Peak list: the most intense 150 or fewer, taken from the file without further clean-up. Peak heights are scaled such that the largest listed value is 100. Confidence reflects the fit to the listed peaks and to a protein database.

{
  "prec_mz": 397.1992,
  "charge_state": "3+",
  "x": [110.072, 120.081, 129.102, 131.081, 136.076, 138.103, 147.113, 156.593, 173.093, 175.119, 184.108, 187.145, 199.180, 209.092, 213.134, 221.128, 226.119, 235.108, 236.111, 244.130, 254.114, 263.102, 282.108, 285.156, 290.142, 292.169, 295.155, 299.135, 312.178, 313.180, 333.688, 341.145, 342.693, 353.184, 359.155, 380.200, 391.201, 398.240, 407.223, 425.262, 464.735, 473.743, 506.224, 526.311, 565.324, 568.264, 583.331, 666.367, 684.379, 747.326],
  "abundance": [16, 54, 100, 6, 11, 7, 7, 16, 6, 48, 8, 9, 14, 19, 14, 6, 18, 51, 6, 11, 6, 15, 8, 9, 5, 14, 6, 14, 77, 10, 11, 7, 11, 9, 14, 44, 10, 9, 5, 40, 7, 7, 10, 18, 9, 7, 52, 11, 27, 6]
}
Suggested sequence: DKDFTGTIHR
Probability: 90%
Modifications: none
Elemental formula: C51H80N16O17
Calculated mass: 1188.5887 Da
Error: -10.9 ppm
Share of listed intensity explained: 66%
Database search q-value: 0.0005
Protein's organism: Mus musculus
Precursor neutral mass: 1188.576 Da
Labelled peaks: 175.119 = y1, 312.178 = y2, 156.593 = y2(2+), 425.262 = y3, 213.134 = y3(2+), 526.311 = y4, 583.331 = y5, 292.169 = y5(2+), 684.379 = y6, 342.693 = y6(2+), 473.743 = y8(2+), 244.130 = b2, 359.155 = b3, 506.224 = b4, 295.155 = y2-NH3, 565.324 = y5-H2O, 666.367 = y6-H2O, 333.688 = y6-H2O(2+), 407.223 = y7-H2O(2+), 464.735 = y8-H2O(2+), 226.119 = b2-H2O, 341.145 = b3-H2O, 747.326 = b7-H2O, 391.201 = precursor-H2O(3+), 235.108 = internal DF-CO, 263.102 = internal DF, 110.072 = immonium H, 120.081 = immonium F, 236.111 = internal DF-CO M+1, 313.180 = y2 M+1

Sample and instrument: Species sampled: Mus musculus. Sample conditions: material: brain. The digesting enzyme was trypsin. Instrument of acquisition: Q Exactive.